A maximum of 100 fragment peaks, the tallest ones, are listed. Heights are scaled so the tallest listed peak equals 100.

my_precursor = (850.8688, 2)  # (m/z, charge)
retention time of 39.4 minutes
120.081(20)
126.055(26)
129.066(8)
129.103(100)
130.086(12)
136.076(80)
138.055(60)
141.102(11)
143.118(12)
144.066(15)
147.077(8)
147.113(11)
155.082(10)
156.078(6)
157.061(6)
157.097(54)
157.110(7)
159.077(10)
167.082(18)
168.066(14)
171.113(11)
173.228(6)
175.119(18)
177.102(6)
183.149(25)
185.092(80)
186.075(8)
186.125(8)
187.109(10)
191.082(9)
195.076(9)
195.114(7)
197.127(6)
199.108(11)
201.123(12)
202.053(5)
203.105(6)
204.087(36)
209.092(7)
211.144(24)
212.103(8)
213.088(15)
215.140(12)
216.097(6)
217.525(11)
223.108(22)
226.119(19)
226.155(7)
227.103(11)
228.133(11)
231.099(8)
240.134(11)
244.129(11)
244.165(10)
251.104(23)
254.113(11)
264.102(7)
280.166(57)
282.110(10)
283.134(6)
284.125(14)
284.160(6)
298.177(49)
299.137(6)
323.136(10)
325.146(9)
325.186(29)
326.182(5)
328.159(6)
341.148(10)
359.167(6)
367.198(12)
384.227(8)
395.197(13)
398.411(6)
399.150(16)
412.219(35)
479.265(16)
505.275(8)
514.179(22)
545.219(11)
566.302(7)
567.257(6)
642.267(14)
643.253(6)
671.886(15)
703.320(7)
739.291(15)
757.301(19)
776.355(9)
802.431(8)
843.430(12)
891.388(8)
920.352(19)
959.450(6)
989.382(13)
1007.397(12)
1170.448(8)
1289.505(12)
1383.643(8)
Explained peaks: Y immonium = 136.076, b2 = 185.092, b3-18 = 280.166, a2 = 157.097, b3 = 298.177, b4 = 412.219, int(PLN) = 325.186, int(PDADD) = 514.179, b2-18 = 167.082, int(PDAD) = 399.150, int(PDA) = 284.125, y8-17 = 989.382, b4-17 = 395.197, y11 = 1289.505, y6 = 776.355, a4 = 384.227, y7 = 891.388, y2 = 283.134
Matches:
1) SPLNPDADDKDYSYT (60%)
2) something unlisted (40%)
Precursor neutral mass: 1699.723 Da

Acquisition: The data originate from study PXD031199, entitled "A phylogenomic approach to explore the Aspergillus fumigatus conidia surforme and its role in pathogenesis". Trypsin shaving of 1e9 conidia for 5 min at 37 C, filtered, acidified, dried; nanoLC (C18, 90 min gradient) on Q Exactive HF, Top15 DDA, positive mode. Sample conditions: material: conidial surface peptides (trypsin shaving); medium: potato dextrose agar. Peptides were produced with trypsin as the protease. The data come from Q Exactive HF.